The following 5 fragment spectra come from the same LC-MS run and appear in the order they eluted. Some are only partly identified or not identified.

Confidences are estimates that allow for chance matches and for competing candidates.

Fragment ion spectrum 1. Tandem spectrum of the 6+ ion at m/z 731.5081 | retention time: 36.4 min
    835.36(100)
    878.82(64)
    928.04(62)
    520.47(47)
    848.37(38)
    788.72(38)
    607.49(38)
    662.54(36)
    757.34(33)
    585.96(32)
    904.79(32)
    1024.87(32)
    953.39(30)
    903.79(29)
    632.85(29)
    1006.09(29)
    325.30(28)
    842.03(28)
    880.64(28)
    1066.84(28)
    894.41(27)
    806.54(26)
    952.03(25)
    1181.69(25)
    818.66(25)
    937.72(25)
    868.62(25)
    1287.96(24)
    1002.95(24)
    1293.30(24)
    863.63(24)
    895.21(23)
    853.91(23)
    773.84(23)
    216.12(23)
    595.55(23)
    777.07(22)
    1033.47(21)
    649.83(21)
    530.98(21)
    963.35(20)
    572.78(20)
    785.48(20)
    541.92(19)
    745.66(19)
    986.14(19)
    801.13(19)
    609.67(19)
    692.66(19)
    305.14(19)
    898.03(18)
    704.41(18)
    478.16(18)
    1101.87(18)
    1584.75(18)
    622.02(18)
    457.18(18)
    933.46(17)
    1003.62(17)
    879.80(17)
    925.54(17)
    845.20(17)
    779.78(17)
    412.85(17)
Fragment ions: no assignments
What it could be: unassigned

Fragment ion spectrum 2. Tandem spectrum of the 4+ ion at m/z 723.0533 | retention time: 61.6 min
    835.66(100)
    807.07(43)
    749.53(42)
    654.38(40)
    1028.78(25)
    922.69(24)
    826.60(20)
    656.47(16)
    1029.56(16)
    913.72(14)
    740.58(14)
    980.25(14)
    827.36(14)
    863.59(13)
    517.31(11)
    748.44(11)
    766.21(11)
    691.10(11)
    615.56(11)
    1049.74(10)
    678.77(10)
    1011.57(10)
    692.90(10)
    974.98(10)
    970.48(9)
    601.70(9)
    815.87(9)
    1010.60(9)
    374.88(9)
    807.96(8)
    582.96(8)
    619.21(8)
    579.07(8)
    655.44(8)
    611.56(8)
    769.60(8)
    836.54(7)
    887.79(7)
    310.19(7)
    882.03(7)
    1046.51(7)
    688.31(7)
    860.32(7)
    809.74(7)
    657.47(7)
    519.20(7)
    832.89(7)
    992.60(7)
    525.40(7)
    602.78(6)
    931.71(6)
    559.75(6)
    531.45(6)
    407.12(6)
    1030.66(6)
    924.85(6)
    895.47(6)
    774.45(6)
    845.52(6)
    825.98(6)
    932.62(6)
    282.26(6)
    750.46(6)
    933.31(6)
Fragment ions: no assignments
What it could be: unidentified

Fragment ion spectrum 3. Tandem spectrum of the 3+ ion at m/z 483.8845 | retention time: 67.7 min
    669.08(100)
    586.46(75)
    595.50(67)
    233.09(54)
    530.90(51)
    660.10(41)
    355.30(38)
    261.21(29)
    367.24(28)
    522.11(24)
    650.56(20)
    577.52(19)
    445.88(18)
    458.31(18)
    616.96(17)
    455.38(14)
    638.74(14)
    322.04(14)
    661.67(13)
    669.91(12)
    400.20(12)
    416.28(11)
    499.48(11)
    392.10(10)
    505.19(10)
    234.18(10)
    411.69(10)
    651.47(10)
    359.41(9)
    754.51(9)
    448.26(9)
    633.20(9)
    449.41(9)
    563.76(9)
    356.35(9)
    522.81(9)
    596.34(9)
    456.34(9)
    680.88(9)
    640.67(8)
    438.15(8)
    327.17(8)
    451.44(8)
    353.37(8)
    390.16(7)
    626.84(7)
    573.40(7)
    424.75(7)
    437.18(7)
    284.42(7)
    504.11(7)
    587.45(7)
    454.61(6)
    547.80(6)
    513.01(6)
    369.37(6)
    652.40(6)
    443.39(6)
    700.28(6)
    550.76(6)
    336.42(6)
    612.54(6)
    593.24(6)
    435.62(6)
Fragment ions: no assignments
What it could be: none found

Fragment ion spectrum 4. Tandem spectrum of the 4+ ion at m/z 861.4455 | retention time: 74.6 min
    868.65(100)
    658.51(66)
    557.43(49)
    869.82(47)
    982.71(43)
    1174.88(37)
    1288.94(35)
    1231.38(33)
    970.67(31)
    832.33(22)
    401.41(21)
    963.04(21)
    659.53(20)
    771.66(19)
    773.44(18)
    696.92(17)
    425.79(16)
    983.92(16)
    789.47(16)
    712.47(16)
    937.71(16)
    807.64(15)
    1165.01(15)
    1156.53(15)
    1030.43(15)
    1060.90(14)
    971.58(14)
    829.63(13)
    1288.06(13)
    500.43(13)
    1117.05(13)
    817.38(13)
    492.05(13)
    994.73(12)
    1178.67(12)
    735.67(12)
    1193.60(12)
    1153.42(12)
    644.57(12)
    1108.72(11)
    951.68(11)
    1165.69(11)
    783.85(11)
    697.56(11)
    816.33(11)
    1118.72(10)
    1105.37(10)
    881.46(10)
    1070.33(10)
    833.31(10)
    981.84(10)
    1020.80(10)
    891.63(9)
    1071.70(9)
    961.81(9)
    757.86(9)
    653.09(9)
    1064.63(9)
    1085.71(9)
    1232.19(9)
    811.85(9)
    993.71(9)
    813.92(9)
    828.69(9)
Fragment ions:
y3	401.41
y9^2	492.05
y4	500.43
y5	557.43
y6	658.51
y6 13C	659.53
y7	771.66
y8	868.65
y8 13C	869.82
y9	982.71
b10	1085.71
b19^2	1117.05
b20^2	1174.88
b21^2	1231.38
What it could be:
1) FVSAIEGM(ox)HPNKEYHETFVDINPLTGVILR [probable]

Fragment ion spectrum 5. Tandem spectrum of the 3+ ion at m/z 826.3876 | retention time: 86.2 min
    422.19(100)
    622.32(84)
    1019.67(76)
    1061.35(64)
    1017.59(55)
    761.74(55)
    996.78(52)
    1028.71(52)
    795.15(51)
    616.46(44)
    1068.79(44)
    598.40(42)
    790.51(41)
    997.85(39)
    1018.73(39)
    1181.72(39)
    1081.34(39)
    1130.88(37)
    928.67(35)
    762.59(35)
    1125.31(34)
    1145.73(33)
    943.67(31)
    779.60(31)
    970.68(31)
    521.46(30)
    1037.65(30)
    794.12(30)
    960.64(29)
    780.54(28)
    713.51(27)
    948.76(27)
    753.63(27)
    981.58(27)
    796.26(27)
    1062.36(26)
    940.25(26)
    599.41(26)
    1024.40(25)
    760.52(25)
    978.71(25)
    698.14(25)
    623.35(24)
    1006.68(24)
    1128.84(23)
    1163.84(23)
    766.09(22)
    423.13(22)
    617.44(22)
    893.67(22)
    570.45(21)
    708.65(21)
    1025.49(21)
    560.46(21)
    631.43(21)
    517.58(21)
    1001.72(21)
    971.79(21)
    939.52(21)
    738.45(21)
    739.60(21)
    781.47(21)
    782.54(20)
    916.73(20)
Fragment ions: no assignments
What it could be: not identified

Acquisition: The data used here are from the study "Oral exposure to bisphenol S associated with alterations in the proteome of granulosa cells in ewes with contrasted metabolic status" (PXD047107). Taxonomy: Ovis aries. The study examines how chronic oral bisphenol S exposure (0 or 50 µg/kg/day) affects the granulosa cell proteome of ewes on restricted or well-fed diets, in a 2x2 design with 4 pooled biological replicates per group. Recorded for this sample: strain: Ile-de-France; material: granulosa cells from preovulatory follicles; fraction: gel band 1. Proteins were cut into peptides with trypsin. The measurements were made on LTQ Orbitrap Velos. Fragment masses are of low resolution, good to about 0.5 m/z.